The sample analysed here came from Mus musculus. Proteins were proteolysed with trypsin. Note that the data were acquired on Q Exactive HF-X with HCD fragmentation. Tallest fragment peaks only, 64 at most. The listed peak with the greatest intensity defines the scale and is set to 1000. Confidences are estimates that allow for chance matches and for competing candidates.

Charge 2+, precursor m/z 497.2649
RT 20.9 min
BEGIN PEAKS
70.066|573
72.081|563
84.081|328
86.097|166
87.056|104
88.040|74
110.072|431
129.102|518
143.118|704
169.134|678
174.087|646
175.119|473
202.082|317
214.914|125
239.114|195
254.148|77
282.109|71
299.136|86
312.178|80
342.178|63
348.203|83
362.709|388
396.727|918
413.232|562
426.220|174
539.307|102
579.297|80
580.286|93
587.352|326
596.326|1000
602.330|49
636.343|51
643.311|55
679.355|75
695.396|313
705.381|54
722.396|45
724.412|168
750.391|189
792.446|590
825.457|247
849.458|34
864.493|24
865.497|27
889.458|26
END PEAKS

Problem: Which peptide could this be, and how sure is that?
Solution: NSPVGINHR
Estimated probability: 0.99

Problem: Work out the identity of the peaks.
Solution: y5 596.33 | y7(2+) 396.73 | a2 174.09 | y7 792.45 | imm P 70.07 | imm V 72.08 | y1 175.12 | imm H 110.07 | b2 202.08 | y6 695.40 | y3 426.22 | imm L/I 86.10 | a1 87.06 | y4 539.31 | b3 299.14 | y6(2+) 348.20 | y2 312.18 | y5-NH3 579.30 | internal PVG 254.15 | b3-NH3 282.11

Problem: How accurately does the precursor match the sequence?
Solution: Calculated m/z 497.2649 implies an error of +0.1 ppm.

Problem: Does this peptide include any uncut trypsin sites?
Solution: No site was missed.

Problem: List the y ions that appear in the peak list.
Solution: y1, y2, y3, y4, y5, y6 and y7.